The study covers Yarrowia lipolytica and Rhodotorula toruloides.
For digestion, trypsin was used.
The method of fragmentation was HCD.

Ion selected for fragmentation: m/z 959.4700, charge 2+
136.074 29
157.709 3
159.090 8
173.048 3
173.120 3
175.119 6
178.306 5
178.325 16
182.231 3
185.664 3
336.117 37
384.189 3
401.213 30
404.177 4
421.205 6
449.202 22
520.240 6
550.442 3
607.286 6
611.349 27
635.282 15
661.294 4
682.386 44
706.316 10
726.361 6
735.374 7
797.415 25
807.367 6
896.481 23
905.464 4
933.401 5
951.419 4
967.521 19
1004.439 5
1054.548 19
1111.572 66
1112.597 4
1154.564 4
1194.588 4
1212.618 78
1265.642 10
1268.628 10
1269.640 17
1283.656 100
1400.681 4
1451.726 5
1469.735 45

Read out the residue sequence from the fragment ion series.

Precursor at m/z 959.4700 and 2+, hence neutral mass 1916.925 Da.

y series | from C-terminus | start H2O + H+ (19.018):
y1 175.119: +156.101 = R
y3 401.213: +226.094 = a gap (could be E + P, in either order)
y5 611.349: +210.136 = a gap (could be L/I + P, in either order)
y6 682.386: +71.037 = A
y7 797.415: +115.029 = D
y8 896.481: +99.066 = V
y9 967.521: +71.040 = A
y10 1054.548: +87.027 = S
y11 1111.572: +57.024 = G
y12 1212.618: +101.046 = T
y13 1283.656: +71.038 = A
y14 1469.735: +186.079 = W
The whole peptide (MH+) lies 448.20 above the last y ion, matching a stretch that the mass alone does not identify

From a start of one proton (1.007), the b ions read from the N-terminal end:
b? 336.117: +335.110 = a stretch that the mass alone does not identify
b? 449.202: +113.085 = L/I
b? 635.282: +186.080 = W
b? 706.316: +71.034 = A
b? 807.367: +101.051 = T
b? 951.419: +144.052 = a gap (could be G + S, in either order)

What the steps support is [gap 335.110]LWATGSAVDA[gap 210.136][gap 226.094]R; they leave the rest open. Read L as L or I.

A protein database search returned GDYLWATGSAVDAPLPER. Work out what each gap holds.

Gap 335.110 -> GDY (335.112)
Gap 210.136 -> PL (210.137)
Gap 226.094 -> PE (226.095)
The peptide's calculated mass is 1916.927 Da.

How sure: 99%
Peaks accounted for: {"175.119": "y1", "401.213": "y3", "611.349": "y5", "682.386": "y6", "797.415": "y7", "896.481": "y8", "967.521": "y9", "1054.548": "y10", "1111.572": "y11", "1212.618": "y12", "1283.656": "y13", "1469.735": "y14", "735.374": "y14^2", "336.117": "b3", "449.202": "b4", "635.282": "b5", "706.316": "b6", "807.367": "b7", "951.419": "b9", "384.189": "y3-17", "1265.642": "y13-18", "1451.726": "y14-18", "726.361": "y14-18^2", "933.401": "b9-18", "1004.439": "b10-18", "421.205": "a4", "607.286": "a5", "136.074": "immonium Y", "159.090": "immonium W"}